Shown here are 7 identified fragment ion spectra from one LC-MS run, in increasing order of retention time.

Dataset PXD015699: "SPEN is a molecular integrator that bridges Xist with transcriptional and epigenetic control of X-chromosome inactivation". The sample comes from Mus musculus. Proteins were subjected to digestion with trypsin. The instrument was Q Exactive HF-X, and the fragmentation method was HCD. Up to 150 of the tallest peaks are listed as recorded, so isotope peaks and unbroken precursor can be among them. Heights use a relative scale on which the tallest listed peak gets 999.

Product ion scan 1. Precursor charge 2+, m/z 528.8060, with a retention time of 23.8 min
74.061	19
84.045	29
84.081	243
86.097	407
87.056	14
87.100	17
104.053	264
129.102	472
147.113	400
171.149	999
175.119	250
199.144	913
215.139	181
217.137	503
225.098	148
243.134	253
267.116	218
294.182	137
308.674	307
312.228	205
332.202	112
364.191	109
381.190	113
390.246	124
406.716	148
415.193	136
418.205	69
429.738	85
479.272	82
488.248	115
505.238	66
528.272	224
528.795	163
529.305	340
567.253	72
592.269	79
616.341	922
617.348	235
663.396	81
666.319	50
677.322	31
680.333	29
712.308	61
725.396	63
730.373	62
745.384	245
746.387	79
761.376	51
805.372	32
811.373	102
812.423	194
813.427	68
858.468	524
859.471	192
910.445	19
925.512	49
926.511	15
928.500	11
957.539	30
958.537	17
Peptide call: VVLEPESRK (0.99)
Calculated mass: 1055.5975 Da | Error: -0.1 ppm | Taxon: Mus musculus | Observed mass: 1055.597 Da | Order not fixed by the main ion series: P5-E6, S7-R8
Ions assigned: 84.05: imm(E-H2O) | 84.08: imm(K-NH3) | 86.10: imm(L/I) | 87.10: imm(L/I) iso1 | 129.10: y1-H2O+ | 147.11: y1+ | 171.15: a2+ | 199.14: b2+ | 215.14: int LE-CO | 243.13: int LE | 308.67: y5++ | 312.23: b3+ | 364.19: y6-H2O++ | 390.25: y3+ | 429.74: y7++ | 479.27: y8++ | 616.34: y5+ | 617.35: y5+ iso1 | 745.38: y6+ | 746.39: y6+ iso1 | 858.47: y7+ | 859.47: y7+ iso1 | 957.54: y8+ | 958.54: y8+ iso1

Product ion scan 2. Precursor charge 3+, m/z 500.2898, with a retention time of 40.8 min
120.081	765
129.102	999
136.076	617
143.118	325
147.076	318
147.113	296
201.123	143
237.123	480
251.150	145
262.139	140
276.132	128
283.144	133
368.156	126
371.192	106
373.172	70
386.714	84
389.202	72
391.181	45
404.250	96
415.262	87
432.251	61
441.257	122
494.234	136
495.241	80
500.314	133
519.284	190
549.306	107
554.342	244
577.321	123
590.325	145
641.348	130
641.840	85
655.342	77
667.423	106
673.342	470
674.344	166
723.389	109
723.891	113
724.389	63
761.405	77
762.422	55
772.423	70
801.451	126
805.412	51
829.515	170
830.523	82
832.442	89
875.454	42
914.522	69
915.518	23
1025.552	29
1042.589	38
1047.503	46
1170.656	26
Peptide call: NRVAILAELDKEK (0.90)
Calculated mass: 1497.8515 Da | Error: -2.6 ppm | Taxon: Mus musculus | Observed mass: 1497.848 Da | Order not fixed by the main ion series: N1-A4, E8-D10, K11-E12
Ions assigned: 129.10: y1-H2O+ | 147.11: y1+ | 404.25: y3+ | 441.26: b4+ | 554.34: b5+ | 667.42: b6+ | 761.41: y6+ | 832.44: y7+

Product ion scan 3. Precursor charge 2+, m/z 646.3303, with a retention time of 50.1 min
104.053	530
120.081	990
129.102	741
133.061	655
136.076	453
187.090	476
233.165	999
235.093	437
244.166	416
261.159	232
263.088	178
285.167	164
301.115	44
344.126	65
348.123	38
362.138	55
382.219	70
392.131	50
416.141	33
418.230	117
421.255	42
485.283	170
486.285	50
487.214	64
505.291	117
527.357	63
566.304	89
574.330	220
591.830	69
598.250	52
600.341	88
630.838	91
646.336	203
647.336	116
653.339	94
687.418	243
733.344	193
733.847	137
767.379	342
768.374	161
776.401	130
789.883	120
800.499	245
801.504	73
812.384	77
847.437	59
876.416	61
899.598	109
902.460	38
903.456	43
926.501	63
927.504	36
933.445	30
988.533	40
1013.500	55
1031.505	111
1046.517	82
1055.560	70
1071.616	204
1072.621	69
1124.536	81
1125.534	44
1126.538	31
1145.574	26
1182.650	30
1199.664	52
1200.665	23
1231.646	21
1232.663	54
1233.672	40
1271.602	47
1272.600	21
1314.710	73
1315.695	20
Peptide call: FIEDNKEIGIN (0.98)
Calculated mass: 1290.6456 Da | Error: +0.4 ppm | Taxon: Mus musculus | Observed mass: 1290.646 Da | Order not fixed by the main ion series: F1-I2, D4-E7, I8-G9
Ions assigned: 120.08: imm(F) | 133.06: y1+ | 233.17: a2+ | 261.16: b2+ | 487.21: int EDNK | 646.34: precursor++ | 876.42: b7+ | 902.46: y8+ | 903.46: y8+ iso1 | 1013.50: y9-H2O+ | 1031.51: y9+ | 1046.52: b9+
Probably co-isolated: RGAPPSSNIEDFHGLLPK/3 at m/z 645.67, with 244.17: y2+ | 285.17: b3+ | 382.22: b4+ | 527.36: y5+ | 566.30: b6+ | 653.34: b7+ | 767.38: b8+ | 1055.56: y9+ | 1124.54: b11+ | 1271.60: b12+

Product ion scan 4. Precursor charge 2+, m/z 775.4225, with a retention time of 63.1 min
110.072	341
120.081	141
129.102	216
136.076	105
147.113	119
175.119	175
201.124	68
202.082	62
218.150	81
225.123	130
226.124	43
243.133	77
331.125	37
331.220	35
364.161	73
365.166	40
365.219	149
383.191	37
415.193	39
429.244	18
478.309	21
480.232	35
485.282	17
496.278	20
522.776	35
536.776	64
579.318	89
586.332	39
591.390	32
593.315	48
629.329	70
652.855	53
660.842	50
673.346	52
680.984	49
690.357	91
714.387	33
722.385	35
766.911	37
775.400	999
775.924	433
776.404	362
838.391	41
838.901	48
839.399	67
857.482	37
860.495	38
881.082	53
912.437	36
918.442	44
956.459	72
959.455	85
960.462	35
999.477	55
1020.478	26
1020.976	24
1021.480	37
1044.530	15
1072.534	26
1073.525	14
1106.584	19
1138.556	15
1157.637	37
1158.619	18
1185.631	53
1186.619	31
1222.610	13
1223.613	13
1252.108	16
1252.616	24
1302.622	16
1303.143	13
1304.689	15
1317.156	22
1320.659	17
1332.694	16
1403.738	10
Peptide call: (+42.01)-TRDFKPGDLIFAK (0.99)
Calculated mass: 1548.8300 Da | Error: +0.3 ppm | Taxon: Mus musculus | Observed mass: 1548.830 Da | Order not fixed by the main ion series: T1-D3, F4-K5, P6-D8
Ions assigned: 120.08: imm(F) | 129.10: y1-H2O+ | 147.11: y1+ | 201.12: y2-NH3+ | 218.15: y2+ | 365.22: y3+ | 383.19: int PGDL | 415.19: b3+ | 478.31: y4+ | 480.23: b8++ | 496.28: int PGDLI | 536.78: b9++ | 591.39: y5+ | 593.32: b10++ | 690.36: b5+ | 766.91: precursor-NH3++ | 860.50: y8+ | 959.46: b8+ | 960.46: b8+ iso1 | 1072.53: b9+ | 1157.64: a10+ | 1185.63: b10+ | 1332.69: b11+ | 1403.74: b12+

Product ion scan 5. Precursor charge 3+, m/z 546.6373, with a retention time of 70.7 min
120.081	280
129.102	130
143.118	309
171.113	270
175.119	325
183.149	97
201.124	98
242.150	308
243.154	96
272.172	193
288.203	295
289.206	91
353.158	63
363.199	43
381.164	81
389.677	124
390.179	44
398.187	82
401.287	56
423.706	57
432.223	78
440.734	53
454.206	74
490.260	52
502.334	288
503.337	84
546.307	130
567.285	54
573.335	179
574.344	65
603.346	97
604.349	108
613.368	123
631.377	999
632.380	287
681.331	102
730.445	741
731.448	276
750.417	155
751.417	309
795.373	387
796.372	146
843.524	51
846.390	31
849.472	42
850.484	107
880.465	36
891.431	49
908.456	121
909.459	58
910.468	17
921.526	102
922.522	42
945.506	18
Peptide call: TNHTLNNLVETLLR (0.99)
Calculated mass: 1636.8897 Da | Error: +0.2 ppm | Taxon: Mus musculus | Observed mass: 1636.890 Da | Order not fixed by the main ion series: T1-H3
Ions assigned: 175.12: y1+ | 288.20: y2+ | 289.21: y2+ iso1 | 353.16: b3+ | 389.68: b7-NH3++ | 390.18: b7-NH3++ iso1 | 398.19: b7++ | 401.29: y3+ | 454.21: b4+ | 502.33: y4+ | 503.34: y4+ iso1 | 567.29: b5+ | 613.37: y5-H2O+ | 631.38: y5+ | 632.38: y5+ iso1 | 681.33: b6+ | 730.45: y6+ | 731.45: y6+ iso1 | 795.37: b7+ | 796.37: b7+ iso1 | 843.52: y7+ | 880.47: a8+ | 891.43: b8-NH3+ | 908.46: b8+ | 909.46: b8+ iso1 | 910.47: b8+ iso2
Probably co-isolated: GLAVFISDIR/2 at m/z 545.82, with 171.11: b2+ | 242.15: b3+ | 490.26: y4+ | 603.35: y5+ | 750.42: y6+

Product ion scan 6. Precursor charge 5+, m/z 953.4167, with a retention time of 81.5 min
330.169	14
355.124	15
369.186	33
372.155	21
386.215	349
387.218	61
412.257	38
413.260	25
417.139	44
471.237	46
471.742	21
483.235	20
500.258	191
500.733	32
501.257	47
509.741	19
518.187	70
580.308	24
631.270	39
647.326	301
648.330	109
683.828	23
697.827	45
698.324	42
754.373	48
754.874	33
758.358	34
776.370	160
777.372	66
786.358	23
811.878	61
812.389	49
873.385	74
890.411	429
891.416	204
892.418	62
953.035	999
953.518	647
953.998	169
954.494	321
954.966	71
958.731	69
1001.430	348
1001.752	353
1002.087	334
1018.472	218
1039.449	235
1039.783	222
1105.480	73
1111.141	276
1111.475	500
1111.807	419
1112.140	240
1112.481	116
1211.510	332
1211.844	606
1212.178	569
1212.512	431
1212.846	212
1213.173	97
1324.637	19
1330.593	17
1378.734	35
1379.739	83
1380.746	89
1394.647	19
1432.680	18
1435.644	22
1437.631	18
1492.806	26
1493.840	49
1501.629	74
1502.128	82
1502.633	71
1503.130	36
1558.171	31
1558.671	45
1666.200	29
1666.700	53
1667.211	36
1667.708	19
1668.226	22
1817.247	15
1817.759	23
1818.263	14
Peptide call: (+42.01)-SLSHLYRDGEGHLDDDDDDERENFEITDWDLQNEFNPNR (0.90)
Calculated mass: 4762.0352 Da | Error: +2.5 ppm | Taxon: Mus musculus | Observed mass: 4762.047 Da | Order not fixed by the main ion series: S1-S3, H4-L5, Y6-H12, D15-E25, T27-D28, W29-D30, P37-R39
Ions assigned: 330.17: b3+ | 369.19: y3-NH3+ | 372.16: int QNE | 386.22: y3+ | 387.22: y3+ iso1 | 417.14: int DWD | 483.24: y4-NH3+ | 500.26: y4+ | 500.73: y8-H2O++ | 501.26: y4+ iso1 | 509.74: y8++ | 518.19: int TDWD | 580.31: b5+ | 647.33: y5+ | 648.33: y5+ iso1 | 697.83: b12++ | 698.32: b12++ iso1 | 754.37: b13++ | 754.87: b13++ iso1 | 758.36: y6-H2O+ | 776.37: y6+ | 777.37: y6+ iso1 | 811.88: b14++ | 873.39: y7-NH3+ | 890.41: y7+ | 891.42: y7+ iso1 | 892.42: y7+ iso2 | 1001.43: b25+++ | 1018.47: y8+ | 1111.14: b28+++ | 1111.48: b28+++ iso1 | 1111.81: b28+++ iso2 | 1112.14: b28+++ iso3 | 1211.51: b30+++ | 1211.84: b30+++ iso1 | 1212.18: b30+++ iso2 | 1212.51: b30+++ iso3 | 1394.65: b12+ | 1432.68: y11+ | 1501.63: b25++ | 1502.13: b25++ iso1 | 1502.63: b25++ iso2 | 1503.13: b25++ iso3 | 1558.17: b26++ | 1558.67: b26++ iso1 | 1666.20: b28++ | 1666.70: b28++ iso1 | 1667.21: b28++ iso2 | 1667.71: b28++ iso3

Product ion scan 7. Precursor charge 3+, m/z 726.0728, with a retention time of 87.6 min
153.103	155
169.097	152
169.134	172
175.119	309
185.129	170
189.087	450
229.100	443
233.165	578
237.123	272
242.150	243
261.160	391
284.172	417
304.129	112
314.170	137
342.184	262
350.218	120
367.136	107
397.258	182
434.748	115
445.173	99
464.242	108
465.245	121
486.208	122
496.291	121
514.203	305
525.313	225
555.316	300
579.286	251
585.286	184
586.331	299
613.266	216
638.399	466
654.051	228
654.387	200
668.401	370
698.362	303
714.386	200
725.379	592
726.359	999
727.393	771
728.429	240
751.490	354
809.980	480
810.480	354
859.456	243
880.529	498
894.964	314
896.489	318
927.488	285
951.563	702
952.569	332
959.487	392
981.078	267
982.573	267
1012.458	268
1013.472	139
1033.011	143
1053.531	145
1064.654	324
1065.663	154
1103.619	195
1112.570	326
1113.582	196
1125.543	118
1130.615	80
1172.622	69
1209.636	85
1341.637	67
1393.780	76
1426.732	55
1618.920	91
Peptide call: DTPMLPKDTILAELLQIHK (0.99)
Calculated mass: 2175.1973 Da | Error: -0.3 ppm | Taxon: Mus musculus | Observed mass: 2175.197 Da | Order not fixed by the main ion series: D1-T2, P3-M4, P6-K7, D8-I10, H18-K19
Ions assigned: 189.09: a2+ | 284.17: y2+ | 314.17: int LAE | 342.18: int PML | 397.26: y3+ | 445.17: b4+ | 525.31: y4+ | 555.32: int PKDTI | 638.40: y5+ | 654.05: y17+++ | 654.39: y17+++ iso1 | 668.40: int PKDTIL | 751.49: y6+ | 809.98: y14++ | 810.48: y14++ iso1 | 880.53: y7+ | 951.56: y8+ | 952.57: y8+ iso1 | 1064.65: y9+ | 1065.66: y9+ iso1 | 1112.57: b10+ | 1113.58: b10+ iso1 | 1393.78: y12+